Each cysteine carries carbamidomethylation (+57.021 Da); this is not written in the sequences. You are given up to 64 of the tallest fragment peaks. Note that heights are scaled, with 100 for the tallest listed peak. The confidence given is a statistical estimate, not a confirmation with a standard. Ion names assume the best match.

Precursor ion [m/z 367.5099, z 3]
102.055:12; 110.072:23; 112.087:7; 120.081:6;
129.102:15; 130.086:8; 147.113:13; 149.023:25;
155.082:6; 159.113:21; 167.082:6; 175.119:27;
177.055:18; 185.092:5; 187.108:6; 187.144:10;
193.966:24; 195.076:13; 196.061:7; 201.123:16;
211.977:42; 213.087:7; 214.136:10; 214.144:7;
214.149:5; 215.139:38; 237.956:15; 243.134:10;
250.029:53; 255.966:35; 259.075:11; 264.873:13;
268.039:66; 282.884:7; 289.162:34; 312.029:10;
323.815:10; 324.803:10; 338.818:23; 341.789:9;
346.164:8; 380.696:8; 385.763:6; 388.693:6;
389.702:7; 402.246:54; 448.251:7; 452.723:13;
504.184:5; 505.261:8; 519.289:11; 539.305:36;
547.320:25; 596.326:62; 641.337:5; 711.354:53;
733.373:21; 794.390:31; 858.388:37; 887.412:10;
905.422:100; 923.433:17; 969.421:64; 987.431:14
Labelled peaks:
175.119: y1 +R
289.162: y2 +N
402.246: y3 +L
539.305: y4 +H
596.326: y5 +G
711.354: y6 +D
858.388: y7 +M(+15.99)
987.431: y8 +E
243.134: b2 +LE
794.390: y7-64
923.433: y8-64
969.421: y8-18
215.139: a2
102.055: immonium E
110.072: immonium H
112.087: immonium R-17
Shortlist:
  LEM(+15.99)DGHLNR - 99%
Modifications: oxidation on M3 | Monoisotopic mass: 1099.5080 Da | Share of listed intensity explained: 40% | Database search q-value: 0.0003 | Source protein: 45 kDa calcium-binding protein (SDF4, Q9BRK5) | Species: Homo sapiens | Residues whose order the peaks leave open: none

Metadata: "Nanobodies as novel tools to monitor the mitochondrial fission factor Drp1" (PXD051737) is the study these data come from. The analysed material came from Homo sapiens. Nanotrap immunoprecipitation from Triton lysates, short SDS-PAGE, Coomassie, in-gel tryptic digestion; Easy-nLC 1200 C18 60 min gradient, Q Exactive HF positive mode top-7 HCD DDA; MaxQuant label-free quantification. Conditions of this sample: strain: HEK293; material: cell lysate pull-down (bound fraction); extract: nanotrap immunoprecipitation. Digestion was done with trypsin. Measured on Q Exactive HF. Fragment peaks have been charge-reduced to 1+ wherever their charge could be determined.